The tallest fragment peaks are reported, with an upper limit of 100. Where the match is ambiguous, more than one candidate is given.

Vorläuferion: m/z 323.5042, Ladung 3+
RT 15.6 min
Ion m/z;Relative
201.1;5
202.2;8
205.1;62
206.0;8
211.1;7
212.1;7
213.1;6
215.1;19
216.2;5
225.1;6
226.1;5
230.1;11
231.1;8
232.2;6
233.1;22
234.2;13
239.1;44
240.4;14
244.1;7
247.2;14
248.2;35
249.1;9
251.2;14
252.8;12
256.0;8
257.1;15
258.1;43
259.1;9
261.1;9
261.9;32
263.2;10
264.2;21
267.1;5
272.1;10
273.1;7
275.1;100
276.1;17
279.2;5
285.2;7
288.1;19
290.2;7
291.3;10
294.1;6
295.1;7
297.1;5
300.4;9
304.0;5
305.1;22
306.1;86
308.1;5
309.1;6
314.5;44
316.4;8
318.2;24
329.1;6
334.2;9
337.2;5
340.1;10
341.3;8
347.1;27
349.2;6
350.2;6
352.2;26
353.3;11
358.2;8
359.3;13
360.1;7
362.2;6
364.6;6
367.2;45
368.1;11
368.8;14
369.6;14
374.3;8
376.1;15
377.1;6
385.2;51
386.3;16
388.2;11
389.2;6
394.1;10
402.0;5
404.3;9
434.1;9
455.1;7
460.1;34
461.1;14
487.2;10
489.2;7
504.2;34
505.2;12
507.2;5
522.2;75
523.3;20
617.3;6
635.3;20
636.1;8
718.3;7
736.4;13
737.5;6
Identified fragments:
275.1 → b7³⁺
306.1 → a3
522.2 → y4
205.1 → a2
385.2 → y3
248.2 → y2
261.9 → y4²⁺
318.2 → y5²⁺
233.1 → b2
523.3 → y4+i
635.3 → y5
215.1 → b2-H2O or b4-H2O²⁺
386.3 → y3+i
368.8 → y6²⁺
736.4 → y6
230.1 → y2-H2O
636.1 → y5+i
737.5 → y6+i
ID: TMTIHHTK, very high
Molecular formula: C41H69N13O12S
Precursor error: -0.2 ppm
Explained intensity: 39%
Bonds covered: 6 of 7
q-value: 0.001
Protein: Superoxide dismutase [Mn] (sodA, P54375)
Location: 23-30
Protein's organism: Bacillus subtilis
Order not fixed by the main ion series: T1-M2

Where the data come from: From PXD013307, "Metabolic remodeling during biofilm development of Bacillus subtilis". The sample is from Bacillus subtilis subsp. subtilis NCIB 3610 = ATCC 6051 = DSM 10. Experimental condition: strain: NCIB 3610; material: pellicle biofilm cells; time: 32 h. Proteolytic enzyme: trypsin. Fragmentation technique: HCD. The fragment scans are low resolution (about ±0.5 m/z).